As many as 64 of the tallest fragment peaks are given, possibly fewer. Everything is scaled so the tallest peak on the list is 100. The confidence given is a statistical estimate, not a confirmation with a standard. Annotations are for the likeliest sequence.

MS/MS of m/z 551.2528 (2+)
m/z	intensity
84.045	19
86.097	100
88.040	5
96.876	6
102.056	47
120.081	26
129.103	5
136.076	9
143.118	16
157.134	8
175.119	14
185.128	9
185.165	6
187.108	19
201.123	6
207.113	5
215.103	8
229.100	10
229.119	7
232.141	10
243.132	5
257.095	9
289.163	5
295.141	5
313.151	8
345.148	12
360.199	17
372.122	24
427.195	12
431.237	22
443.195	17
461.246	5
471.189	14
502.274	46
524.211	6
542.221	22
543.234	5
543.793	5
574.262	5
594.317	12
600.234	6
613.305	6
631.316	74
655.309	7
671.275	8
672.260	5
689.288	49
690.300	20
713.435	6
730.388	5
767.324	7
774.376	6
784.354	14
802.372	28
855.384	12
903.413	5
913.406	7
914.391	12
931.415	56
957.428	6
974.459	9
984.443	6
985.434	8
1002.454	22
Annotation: 175.119 y1 +R, 289.163 y2 +N, 360.199 y3 +A, 431.237 y4 +A, 502.274 y5 +A, 631.316 y6 +E, 730.388 y7 +V, 257.095 b2 +C(+39.99)I, 372.122 b3 +D, 471.189 b4 +V, 600.234 b5 +E, 671.275 b6 +A, 613.305 y6-H2O, 229.100 a2, 443.195 a4, 84.045 immonium E-H2O, 86.097 immonium L/I, 88.040 immonium D, 102.056 immonium E
Candidate peptides: {"C(+39.99)IDVEAAANR": "75%"}
Neutral mass: 1100.491 Da

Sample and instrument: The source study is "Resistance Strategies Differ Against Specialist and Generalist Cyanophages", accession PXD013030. Sample details: organism: Synechococcus; treatment: cyanophage infection. Digestion protease: trypsin. The spectra come from Q Exactive, and fragmentation was by HCD.